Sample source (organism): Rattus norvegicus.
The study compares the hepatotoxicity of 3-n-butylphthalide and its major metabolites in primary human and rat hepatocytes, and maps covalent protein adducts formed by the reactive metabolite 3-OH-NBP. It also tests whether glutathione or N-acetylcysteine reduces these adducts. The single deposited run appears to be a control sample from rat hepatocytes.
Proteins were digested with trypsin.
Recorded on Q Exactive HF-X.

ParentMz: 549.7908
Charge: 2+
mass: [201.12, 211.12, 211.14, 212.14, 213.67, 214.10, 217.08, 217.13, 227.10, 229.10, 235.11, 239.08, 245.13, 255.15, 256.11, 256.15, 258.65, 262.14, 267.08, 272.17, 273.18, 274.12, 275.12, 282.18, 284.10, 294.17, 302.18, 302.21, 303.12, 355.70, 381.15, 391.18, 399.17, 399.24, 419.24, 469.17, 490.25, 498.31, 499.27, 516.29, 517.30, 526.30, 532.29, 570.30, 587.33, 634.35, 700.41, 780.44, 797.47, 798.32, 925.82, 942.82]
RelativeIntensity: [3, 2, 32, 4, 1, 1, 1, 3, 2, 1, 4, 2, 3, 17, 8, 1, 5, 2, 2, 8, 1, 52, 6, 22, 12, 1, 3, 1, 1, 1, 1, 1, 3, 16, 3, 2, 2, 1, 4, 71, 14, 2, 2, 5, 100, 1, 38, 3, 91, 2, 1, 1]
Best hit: DWPIAPFPR (confidence 99%)
Modifications: none; Precursor error: +1.1 ppm; Cleavages seen: 6 of 8; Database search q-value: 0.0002; Protein: 4-aminobutyrate aminotransferase, mitochondrial (Abat, P50554); Neutral mass: 1097.567 Da; Residues the ladder does not order: D1-W2, P8-R9
Marked peaks: {"587.33": "y_5", "797.47": "y_7", "516.29": "y_4", "274.12": "a_2", "700.41": "y_6", "282.18": "int. PIA", "255.15": "y_2-NH3", "399.24": "y_7^2", "284.10": "b_2-H2O", "272.17": "y_2", "258.65": "y_4^2", "570.30": "y_5-NH3", "499.27": "y_4-NH3", "399.17": "b_3", "780.44": "y_7-NH3", "245.13": "int. PF", "419.24": "y_3", "526.30": "int. PIAPF", "294.17": "y_5^2", "381.15": "b_3-H2O"}